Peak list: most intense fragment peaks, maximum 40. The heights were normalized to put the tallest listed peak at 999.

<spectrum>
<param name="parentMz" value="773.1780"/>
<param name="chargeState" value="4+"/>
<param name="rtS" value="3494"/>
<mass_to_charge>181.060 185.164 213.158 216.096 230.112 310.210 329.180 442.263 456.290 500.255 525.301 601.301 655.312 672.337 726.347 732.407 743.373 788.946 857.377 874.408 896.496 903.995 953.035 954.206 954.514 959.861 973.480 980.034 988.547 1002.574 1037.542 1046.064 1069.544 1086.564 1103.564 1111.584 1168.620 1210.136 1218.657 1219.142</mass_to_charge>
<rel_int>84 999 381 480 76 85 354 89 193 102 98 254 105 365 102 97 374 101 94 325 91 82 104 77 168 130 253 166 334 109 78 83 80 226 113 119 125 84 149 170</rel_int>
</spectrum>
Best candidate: IVSQLLTLMDGLKQRAHVIVMAATNRPN
Match probability: 99%
Not ruled out: none close
Modifications: none; Formula: C134H233N41O38S2; Theoretical neutral mass: 3088.7002 Da; Explained intensity: 83%; Backbone bonds with an ion: 14 of 27; Species: Homo sapiens
Peak labels:
185.164 → a2
213.158 → b2
216.096 → SQ internal
230.112 → y2
329.180 → SQL internal
442.263 → SQLL internal
500.255 → y4
601.301 → y5
655.312 → y6-NH3
672.337 → y6
726.347 → y7-NH3
743.373 → y7
857.377 → y8-NH3
874.408 → y8
953.035 → b17++
954.206 → b26+++
959.861 → y26+++
973.480 → y9
980.034 → y18-NH3++
988.547 → y18++
1002.574 → b18++
1037.542 → y19-NH3++
1046.064 → y19++
1069.544 → y10-NH3
1086.564 → y10
1111.584 → y20++
1168.620 → y11-NH3
1210.136 → y22-NH3++
1218.657 → y22++

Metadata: Sample species: Homo sapiens. The fragmentation method was HCD.